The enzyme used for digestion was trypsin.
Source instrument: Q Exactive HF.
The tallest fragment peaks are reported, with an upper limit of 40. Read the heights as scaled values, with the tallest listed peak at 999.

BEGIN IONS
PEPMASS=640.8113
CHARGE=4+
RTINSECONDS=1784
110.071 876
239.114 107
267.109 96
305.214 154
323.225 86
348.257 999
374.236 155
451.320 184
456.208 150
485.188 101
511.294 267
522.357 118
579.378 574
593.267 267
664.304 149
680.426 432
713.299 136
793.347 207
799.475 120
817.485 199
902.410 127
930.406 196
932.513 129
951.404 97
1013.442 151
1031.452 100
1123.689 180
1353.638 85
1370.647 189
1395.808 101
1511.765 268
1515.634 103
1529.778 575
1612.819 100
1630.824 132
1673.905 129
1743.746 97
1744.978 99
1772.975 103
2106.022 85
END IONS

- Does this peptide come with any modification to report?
  Yes, the peptide bears a TMTpro tag on the N-terminus, trioxidation on C1 and a TMTpro tag on K17.

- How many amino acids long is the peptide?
  17 residues.

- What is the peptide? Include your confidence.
  1. (+304.21)-C(+47.98)HAEHTPEEEIDHTGAK(+304.21) (confidence 90%)

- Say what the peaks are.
  H immonium 110.071, int(HT) 239.114, int(EH) 267.109, whole tag 305.214, y1 451.320, b1 456.208, int(PEEE) 485.188, y2 522.357, y3 579.378, b2 593.267, b3 664.304, y4 680.426, int(PEEEID) 713.299, b4 793.347, y5-18 799.475, y5 817.485, a5 902.410, b5 930.406, y6 932.513, b6-18 1013.442, b6 1031.452, y11-18 1511.765, b10 1515.634, y11 1529.778, y12-18 1612.819, y12 1630.824, b12 1743.746

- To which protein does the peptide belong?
  Heat shock 70 kDa protein 4L (Hspa4l, F7F2F3), residues 719 to 735.

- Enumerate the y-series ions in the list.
  y1, y2, y3, y4, y5, y6, y11 and y12.

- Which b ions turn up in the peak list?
  b1, b2, b3, b4, b5, b6, b10 and b12.